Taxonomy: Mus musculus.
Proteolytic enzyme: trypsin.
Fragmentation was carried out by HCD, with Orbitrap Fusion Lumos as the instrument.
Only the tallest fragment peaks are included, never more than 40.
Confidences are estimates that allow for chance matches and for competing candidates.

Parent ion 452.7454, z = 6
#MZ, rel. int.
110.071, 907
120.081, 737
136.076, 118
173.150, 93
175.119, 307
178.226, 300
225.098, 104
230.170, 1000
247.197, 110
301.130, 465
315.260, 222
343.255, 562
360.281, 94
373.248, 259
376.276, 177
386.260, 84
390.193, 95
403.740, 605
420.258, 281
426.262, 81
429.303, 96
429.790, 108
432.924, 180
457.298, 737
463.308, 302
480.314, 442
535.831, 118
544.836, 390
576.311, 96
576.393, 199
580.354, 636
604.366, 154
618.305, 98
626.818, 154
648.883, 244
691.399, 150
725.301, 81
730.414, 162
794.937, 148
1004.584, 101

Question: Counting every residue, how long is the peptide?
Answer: Peptide length = 19 residues.

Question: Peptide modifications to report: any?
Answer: Yes, report a TMT 6/10/11-plex tag on the N-terminus and a TMT 6/10/11-plex tag on K16.

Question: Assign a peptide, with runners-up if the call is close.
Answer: (tmt)-LNFSHGTHEYHAETIK(tmt)NVR
Posterior probability: 0.99

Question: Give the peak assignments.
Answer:
ion	m/z
imm H	110.07
imm F	120.08
imm Y	136.08
y1	175.12
int(SH)	225.10
tag ion	230.17
int(YH)	301.13
a1	315.26
b1	343.26
y4^2	373.25
a2	429.30
y5^2	429.79
y9^3	432.92
b2	457.30
y6^2	480.31
y7-H2O^2	535.83
y7^2	544.84
y8^2	580.35
b3	604.37
b9-NH3^2	618.31
b9^2	626.82
y9^2	648.88
b4	691.40
y10^2	730.41
y11^2	794.94

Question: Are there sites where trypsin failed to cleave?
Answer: 1, after K16.

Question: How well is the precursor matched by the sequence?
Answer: Since the calculated m/z is 452.7464, the error works out to -2.1 ppm.

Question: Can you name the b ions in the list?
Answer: b1, b2, b3, b4 and b9.